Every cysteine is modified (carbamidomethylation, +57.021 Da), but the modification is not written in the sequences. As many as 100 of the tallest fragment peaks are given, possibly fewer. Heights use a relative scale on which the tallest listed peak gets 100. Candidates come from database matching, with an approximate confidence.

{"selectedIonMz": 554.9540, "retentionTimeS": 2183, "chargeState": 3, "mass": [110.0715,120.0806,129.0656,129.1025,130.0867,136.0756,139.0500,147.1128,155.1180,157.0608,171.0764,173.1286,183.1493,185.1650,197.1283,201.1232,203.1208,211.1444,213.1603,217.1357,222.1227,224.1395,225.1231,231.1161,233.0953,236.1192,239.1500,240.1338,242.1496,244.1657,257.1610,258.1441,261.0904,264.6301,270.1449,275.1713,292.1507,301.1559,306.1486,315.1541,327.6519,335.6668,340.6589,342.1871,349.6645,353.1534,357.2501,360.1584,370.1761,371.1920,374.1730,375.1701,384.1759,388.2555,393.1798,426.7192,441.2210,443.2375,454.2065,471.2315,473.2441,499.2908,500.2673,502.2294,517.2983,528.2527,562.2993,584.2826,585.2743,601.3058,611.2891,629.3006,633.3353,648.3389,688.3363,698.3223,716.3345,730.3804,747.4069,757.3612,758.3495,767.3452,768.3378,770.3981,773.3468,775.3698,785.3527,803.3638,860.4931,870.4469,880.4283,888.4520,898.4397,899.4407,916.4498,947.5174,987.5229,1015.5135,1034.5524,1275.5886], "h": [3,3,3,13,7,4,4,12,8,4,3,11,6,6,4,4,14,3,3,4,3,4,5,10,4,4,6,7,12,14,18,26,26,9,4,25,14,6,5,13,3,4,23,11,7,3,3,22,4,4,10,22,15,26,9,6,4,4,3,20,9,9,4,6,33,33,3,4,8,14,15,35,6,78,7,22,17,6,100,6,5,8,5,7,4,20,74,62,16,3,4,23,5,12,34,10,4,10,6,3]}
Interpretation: RANEGTSSIVMEIQK
Confidence: near certain, 99%
Precursor mass error: -0.3 ppm
Explained intensity: 78%
Bond coverage: 12 of 14
From protein: Transcription initiation factor TFIID subunit 7-like (TAF7L, Q5H9L4)
Taxon: Homo sapiens
Residues whose order the peaks leave open: R1-N3
Fragment assignments:
747.4069: y6
648.3389: y5
785.3527: b8-H2O
803.3638: b8
629.3006: b6
916.4498: b9
517.2983: y4
528.2527: b5
388.2555: y3
258.1441: y2-NH3
261.0904: internal-ME
275.1713: y2
888.4520: a9
360.1584: internal-VME
698.3223: b7-H2O
775.3698: a8
471.2315: b4
257.1610: y2-H2O
716.3345: b7
860.4931: y7
611.2891: b6-H2O
203.1208: internal-VM-CO
601.3058: a6
315.1541: b6^2
129.1025: y1-H2O
242.1496: internal-IQ
147.1128: y1
173.1286: internal-SI-CO
342.1871: b3
231.1161: internal-VM
947.5174: y8
374.1730: internal-MEI
1015.5135: b10
499.2908: y4-H2O
264.6301: b5^2
473.2441: internal-IVME
393.1798: b8-H2O^2
349.6645: b7-H2O^2
688.3363: a7
130.0867: y1-NH3
502.2294: internal-MEIQ
185.1650: internal-IV-CO
1034.5524: y9
730.3804: y6-NH3
306.1486: b6-H2O^2
898.4397: b9-H2O
233.0953: internal-ME-CO
987.5229: a10
201.1232: internal-SI
500.2673: y4-NH3
443.2375: a4
236.1192: b4^2
371.1920: internal-EIQ
213.1603: internal-IV
1275.5886: b12
454.2065: b4-NH3

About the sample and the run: The sample comes from Homo sapiens. Fragmentation mode: HCD.